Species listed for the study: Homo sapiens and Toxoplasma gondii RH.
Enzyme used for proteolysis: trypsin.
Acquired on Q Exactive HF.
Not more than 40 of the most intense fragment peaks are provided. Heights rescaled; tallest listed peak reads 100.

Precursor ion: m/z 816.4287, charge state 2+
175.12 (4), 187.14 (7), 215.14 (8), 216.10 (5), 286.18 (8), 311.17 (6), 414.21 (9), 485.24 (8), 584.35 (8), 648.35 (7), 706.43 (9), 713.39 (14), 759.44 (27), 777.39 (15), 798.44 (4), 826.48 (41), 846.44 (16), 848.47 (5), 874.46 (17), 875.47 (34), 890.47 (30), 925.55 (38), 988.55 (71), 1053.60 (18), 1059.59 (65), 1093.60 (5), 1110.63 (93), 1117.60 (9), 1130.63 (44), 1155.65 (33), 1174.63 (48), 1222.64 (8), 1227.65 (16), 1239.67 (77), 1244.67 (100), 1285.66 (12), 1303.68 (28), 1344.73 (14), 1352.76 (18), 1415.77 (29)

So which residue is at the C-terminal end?
Arginine (R).

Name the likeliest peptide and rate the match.
1. NTLEGQVLENVLM[Oxidation]R [0.99]

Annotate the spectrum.
175.12,y1
648.35,y5
777.39,y6
890.47,y7
1117.60,y9
1174.63,y10
1303.68,y11
216.10,b2
584.35,y5-CH4SO
713.39,y6-CH4SO
826.48,y7-CH4SO
925.55,y8-CH4SO
1053.60,y9-CH4SO
1110.63,y10-CH4SO
1239.67,y11-CH4SO
1285.66,y11-H2O
1352.76,y12-CH4SO
311.17,b3-H2O